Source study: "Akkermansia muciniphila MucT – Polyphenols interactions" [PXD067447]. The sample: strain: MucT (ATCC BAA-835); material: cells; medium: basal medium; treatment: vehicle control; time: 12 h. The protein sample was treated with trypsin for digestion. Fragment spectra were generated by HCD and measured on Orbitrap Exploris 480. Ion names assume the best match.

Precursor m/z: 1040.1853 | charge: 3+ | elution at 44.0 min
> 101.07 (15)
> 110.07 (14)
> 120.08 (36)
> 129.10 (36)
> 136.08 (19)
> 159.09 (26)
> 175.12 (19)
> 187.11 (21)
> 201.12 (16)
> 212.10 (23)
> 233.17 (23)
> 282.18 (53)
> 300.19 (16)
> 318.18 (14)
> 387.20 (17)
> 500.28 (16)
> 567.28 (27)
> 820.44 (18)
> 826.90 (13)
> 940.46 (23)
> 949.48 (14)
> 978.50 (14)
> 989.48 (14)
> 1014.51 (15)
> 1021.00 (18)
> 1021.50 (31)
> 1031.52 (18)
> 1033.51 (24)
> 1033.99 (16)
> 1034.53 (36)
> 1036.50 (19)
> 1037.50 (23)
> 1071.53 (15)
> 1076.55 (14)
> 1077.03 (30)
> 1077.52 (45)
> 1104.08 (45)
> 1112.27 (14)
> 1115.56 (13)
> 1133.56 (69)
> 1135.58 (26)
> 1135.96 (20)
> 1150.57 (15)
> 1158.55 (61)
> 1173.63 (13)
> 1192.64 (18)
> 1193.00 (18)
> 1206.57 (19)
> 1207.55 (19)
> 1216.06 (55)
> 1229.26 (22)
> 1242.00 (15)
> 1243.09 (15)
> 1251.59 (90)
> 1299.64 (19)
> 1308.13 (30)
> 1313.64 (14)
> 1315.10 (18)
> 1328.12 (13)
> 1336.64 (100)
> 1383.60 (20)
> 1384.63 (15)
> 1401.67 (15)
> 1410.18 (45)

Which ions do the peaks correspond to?
* 175.12 = y1
* 1206.57 = y10
* 826.90 = y14²⁺
* 940.46 = y16²⁺
* 1033.51 = y17²⁺
* 1077.03 = y18²⁺
* 1158.55 = y19²⁺
* 1216.06 = y20²⁺
* 1251.59 = y21²⁺
* 1308.13 = y22²⁺
* 1336.64 = y23²⁺
* 1410.18 = y24²⁺
* 187.11 = b2
* 300.19 = b3
* 1207.55 = y20-NH3²⁺
* 1243.09 = y21-NH3²⁺
* 1299.64 = y22-NH3²⁺
* 1328.12 = y23-NH3²⁺
* 1401.67 = y24-NH3²⁺
* 282.18 = b3-H2O
* 201.12 = int. SL
* 318.18 = int. LFG
* 120.08 = immonium F
* 136.08 = immonium Y
* 159.09 = immonium W
* 1077.52 = y18²⁺ M+1

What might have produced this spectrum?
VSLFGLADYSWNINGFKSEESWKEGVR (98%)

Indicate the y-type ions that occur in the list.
y1, y10, y14, y16, y17, y18, y19, y20, y21, y22, y23 and y24.

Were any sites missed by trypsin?
The peptide has 2, after K17 and K23.

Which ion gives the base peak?
m/z 1336.64 is labelled y23²⁺, which refers to the last 23 residues (GLADYSWNINGFKSEESWKEGVR), charge 2+.

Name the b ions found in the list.
b2 and b3.